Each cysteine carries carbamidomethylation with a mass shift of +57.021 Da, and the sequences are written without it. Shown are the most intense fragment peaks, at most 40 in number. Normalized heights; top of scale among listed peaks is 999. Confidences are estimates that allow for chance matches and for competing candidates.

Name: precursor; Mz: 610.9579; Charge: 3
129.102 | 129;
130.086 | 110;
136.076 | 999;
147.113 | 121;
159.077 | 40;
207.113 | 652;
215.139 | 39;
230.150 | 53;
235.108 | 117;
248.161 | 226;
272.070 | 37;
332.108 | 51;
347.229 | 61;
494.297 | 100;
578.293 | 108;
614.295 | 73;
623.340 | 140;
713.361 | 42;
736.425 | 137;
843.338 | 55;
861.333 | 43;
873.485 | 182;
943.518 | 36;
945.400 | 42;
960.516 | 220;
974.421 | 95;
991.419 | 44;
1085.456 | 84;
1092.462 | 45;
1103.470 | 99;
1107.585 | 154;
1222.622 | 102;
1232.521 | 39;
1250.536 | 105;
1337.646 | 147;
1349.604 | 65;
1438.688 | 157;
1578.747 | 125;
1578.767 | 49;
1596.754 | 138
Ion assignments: 147.113 [y1], 248.161 [y2], 347.229 [y3], 494.297 [y4], 623.340 [y5], 736.425 [y6], 873.485 [y7], 960.516 [y8], 1107.585 [y9], 1222.622 [y10], 1337.646 [y11], 1438.688 [y12], 1596.754 [y14], 235.108 [b2], 129.102 [y1-H2O], 130.086 [y1-NH3], 230.150 [y2-H2O], 1578.747 [y14-H2O], 207.113 [a2], 159.077 [int GT], 332.108 [int TDD], 136.076 [immonium Y]
Sequences that fit:
1. AYGTTDDFSHIEFVTK - firm
Modifications: none; Molecular formula: C83H119N19O28; Theoretical neutral mass: 1829.8472 Da; Mass error: +2.6 ppm; Explained intensity: 79%; Cleavages seen: 13 of 15; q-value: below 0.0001; Observed mass: 1829.852 Da

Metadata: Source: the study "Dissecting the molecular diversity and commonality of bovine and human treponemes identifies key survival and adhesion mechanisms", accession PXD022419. Comparative genomics of bovine digital dermatitis treponemes, human treponemes and a bovine gastrointestinal treponeme, supported by shotgun proteomics of the sequenced strains grown in routine culture. Proteomes were used to confirm expression of genes unique to bovine strains, such as the phosphate utilisation cluster and the mannuronic acid sugar pathway. Sample details: organism: Treponema phagedenis; material: cell pellet. The enzyme used for digestion was trypsin. Instrument used: Q Exactive.